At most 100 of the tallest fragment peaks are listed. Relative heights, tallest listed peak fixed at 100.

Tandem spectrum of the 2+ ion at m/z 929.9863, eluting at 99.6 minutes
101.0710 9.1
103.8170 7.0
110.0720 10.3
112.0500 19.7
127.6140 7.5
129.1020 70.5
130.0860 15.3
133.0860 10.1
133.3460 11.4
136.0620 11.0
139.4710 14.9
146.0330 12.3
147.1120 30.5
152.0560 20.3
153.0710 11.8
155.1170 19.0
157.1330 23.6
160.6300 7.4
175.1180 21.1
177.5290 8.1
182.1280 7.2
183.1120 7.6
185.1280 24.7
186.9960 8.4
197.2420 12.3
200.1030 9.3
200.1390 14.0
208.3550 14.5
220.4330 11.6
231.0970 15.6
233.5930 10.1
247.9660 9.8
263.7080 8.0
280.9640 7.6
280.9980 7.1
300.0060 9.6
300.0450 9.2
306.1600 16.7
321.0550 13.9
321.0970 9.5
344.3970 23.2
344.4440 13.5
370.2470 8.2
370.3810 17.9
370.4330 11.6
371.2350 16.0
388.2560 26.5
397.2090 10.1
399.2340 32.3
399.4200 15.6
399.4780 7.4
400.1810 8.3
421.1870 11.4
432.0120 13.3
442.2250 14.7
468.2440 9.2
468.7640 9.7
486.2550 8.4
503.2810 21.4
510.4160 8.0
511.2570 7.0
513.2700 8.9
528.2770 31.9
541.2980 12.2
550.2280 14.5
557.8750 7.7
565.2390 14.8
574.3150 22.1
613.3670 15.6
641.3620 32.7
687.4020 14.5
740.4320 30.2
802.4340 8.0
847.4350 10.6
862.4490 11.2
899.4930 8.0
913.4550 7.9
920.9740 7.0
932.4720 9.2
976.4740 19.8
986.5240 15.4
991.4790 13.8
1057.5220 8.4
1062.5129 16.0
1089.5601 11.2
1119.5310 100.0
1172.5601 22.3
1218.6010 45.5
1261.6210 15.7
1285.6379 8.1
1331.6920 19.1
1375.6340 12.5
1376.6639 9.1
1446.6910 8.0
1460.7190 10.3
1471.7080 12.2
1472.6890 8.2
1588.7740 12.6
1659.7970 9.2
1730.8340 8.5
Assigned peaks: 1119.5310 -> y10+ | 129.1020 -> y1-H2O+ | 1218.6010 -> y11+ | 641.3620 -> b7+ | 399.2340 -> b5+ | 528.2770 -> b6+ | 147.1120 -> y1+ | 740.4320 -> b8+ | 388.2560 -> y3+ | 185.1280 -> int(LA) | 157.1330 -> int(LA-CO) | 1172.5601 -> b12+ | 574.3150 -> y5+ | 503.2810 -> y4+ | 1331.6920 -> y12+ | 371.2350 -> y3-NH3+ | 1062.5129 -> y9+ | 613.3670 -> a7+ | 130.0860 -> y1-NH3+ | 687.4020 -> y6+ | 200.1390 -> b2+ | 1588.7740 -> y15+ | 1471.7080 -> b15+ | 1460.7190 -> y13+ | 200.1030 -> int(AAG) | 1659.7970 -> y16+ | 101.0710 -> Imm-Q | 1730.8340 -> y17+ | 1057.5220 -> b11+ | 486.2550 -> y4-NH3+ | 370.2470 -> y3-H2O+ | 1285.6379 -> b13+ | 802.4340 -> y7+ | 913.4550 -> y8-H2O+ | 183.1120 -> b2-NH3+ | 182.1280 -> b2-H2O+ | 920.9740 -> precursor-H2O++ | 511.2570 -> b6-NH3+
Best candidate: KAAGAELVGMEDLADQIK (high, 99%)
Mods: none
Bond coverage: 14 of 17
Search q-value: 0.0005
Source protein: Large ribosomal subunit protein uL1 (rplA, P0A7L2)
Precursor neutral mass: 1857.958 Da
Order not fixed by the main ion series: G4-A5, M10-E11, Q16-I17

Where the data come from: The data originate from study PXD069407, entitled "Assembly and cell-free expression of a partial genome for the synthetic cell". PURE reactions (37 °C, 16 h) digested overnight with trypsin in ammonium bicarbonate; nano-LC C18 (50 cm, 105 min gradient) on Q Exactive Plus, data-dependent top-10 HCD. Experimental condition: material: cell-free expression reaction (PURE system); time: 16 h at 37 °C; extract: tryptic digest. The proteins had been digested by trypsin.